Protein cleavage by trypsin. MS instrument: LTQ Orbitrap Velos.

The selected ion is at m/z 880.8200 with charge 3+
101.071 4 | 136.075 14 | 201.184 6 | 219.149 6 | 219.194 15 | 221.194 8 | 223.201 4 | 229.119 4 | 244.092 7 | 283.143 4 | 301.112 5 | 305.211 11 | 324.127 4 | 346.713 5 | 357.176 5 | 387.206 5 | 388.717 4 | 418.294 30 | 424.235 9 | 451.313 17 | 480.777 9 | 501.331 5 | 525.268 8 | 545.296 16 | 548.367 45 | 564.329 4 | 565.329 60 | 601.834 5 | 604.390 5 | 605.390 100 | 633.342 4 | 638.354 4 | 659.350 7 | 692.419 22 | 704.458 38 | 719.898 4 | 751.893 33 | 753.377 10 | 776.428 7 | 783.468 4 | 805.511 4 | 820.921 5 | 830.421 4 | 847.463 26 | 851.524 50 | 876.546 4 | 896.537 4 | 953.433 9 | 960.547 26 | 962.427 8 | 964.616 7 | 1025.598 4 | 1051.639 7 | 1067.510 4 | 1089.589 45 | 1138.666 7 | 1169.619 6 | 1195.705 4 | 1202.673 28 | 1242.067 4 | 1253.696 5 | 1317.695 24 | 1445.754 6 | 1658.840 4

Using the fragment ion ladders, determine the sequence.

The neutral mass calculated from the precursor m/z 880.8200 and charge 3+ is 2639.438 Da.

y series read C-terminus first; origin at water plus a proton (19.018):
y1 451.313: +432.295 = K(+304.21)
y2 548.367: +97.054 = P
y3 605.390: +57.023 = G
y4 704.458: +99.068 = V
y5 851.524: +147.066 = F
y6 964.616: +113.092 = L/I
y7 1051.639: +87.023 = S
y8 1138.666: +87.027 = S
y9 1195.705: +57.039 = G
MH+ minus the last y ion: 1444.74 = a gap, left open

b ladder (N-terminus first), start = proton (1.007):
b1 418.294: +417.287 = L/I with the terminal +304.21
b2 565.329: +147.035 = M(+15.99)
b 776.428: +211.099 = maybe N + P; order not shown
b 847.463: +71.035 = A
b 960.547: +113.084 = L/I
b 1089.589: +129.042 = E
b 1202.673: +113.084 = L/I
b 1317.695: +115.022 = D
b 1445.754: +128.059 = Q

Combined: (itraq8)-LM(ox){211.099}ALELDQGSSLFVGPK(itraq8). These steps give only the mass of each gap. Leu and Ile weigh the same, so both are written L.

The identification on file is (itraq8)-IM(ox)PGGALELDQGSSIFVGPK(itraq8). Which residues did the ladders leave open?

Gap 211.099 -> PGG (211.096)
The whole peptide comes to 2639.445 Da, against 2639.438 measured.

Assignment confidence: 99%
Marked peaks: 101.071 (Imm-Q), 229.119 (int. LD), 244.092 (int. DQ), 301.112 (int. DQG), 305.211 (whole tag), 357.176 (int. LDQ), 418.294 (b1), 451.313 (y1), 501.331 (b2-64), 525.268 (int. PGGALE), 548.367 (y2), 565.329 (b2), 605.390 (y3), 704.458 (y4), 719.898 (y11(2+)), 776.428 (b5), 783.468 (b6-64), 847.463 (b6), 851.524 (y5), 960.547 (b7), 964.616 (y6), 1051.639 (y7), 1089.589 (b8), 1138.666 (y8), 1195.705 (y9), 1202.673 (b9), 1253.696 (b10-64), 1317.695 (b10), 1445.754 (b11), 1658.840 (b14-18)